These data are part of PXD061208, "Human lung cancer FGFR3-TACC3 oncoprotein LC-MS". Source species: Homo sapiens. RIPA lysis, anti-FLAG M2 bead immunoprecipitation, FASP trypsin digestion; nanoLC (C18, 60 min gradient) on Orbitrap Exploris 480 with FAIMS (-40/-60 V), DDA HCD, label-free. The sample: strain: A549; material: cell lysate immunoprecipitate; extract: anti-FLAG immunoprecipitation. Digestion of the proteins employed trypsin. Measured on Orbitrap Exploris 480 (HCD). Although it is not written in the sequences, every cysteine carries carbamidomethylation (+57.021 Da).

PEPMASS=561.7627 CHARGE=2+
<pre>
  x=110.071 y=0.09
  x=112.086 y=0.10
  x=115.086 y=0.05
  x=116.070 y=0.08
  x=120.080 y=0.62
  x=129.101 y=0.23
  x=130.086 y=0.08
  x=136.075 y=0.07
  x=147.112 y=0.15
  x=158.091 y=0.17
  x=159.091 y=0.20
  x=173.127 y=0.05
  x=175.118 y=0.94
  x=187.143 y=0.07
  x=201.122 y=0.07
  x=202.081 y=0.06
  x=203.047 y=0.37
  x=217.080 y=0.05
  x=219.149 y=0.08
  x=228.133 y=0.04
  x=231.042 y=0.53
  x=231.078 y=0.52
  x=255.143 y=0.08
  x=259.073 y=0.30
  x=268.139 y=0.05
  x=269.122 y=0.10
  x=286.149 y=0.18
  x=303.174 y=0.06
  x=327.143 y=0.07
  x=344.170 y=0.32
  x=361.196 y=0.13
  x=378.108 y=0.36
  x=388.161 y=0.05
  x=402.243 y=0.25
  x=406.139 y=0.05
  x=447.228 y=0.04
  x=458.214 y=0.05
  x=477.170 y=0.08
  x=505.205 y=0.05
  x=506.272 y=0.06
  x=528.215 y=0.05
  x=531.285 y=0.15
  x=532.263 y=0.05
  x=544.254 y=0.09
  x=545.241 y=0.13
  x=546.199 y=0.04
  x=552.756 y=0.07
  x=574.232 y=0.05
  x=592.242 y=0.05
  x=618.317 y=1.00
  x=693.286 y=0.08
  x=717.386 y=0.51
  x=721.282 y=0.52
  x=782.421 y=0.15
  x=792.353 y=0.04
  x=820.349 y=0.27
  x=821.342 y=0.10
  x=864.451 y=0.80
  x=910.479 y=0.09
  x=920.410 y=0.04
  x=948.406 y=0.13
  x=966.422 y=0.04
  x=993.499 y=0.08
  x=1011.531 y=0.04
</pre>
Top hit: M[+15.9949]E[-18.0106]FVSEVQR, probable
Modified residues: oxidation on M1 and dehydration on E2; Formula: C48H75N13O16S; Calculated mass: 1121.5175 Da; Precursor mass error: -6.0 ppm; Intensity explained: 61%; Backbone bonds with an ion: 7 of 8; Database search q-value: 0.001; Residues the ladder does not order: M1-E2
Ion assignments: 112.086 is immonium R-NH3 | 120.080 is immonium F | 158.091 is y1-NH3 | 175.118 is y1 | 217.080 is internal-SE | 228.133 is internal-VQ | 231.078 is a2 | 259.073 is b2 | 286.149 is y2-NH3 | 303.174 is y2 | 402.243 is y3 | 406.139 is b3 | 505.205 is b4 | 531.285 is y4 | 552.756 is prec-H2O^2 | 574.232 is b5-H2O | 592.242 is b5 | 618.317 is y5 | 693.286 is a6 | 717.386 is y6 | 721.282 is b6 | 792.353 is a7 | 820.349 is b7 | 864.451 is y7 | 920.410 is a8 | 948.406 is b8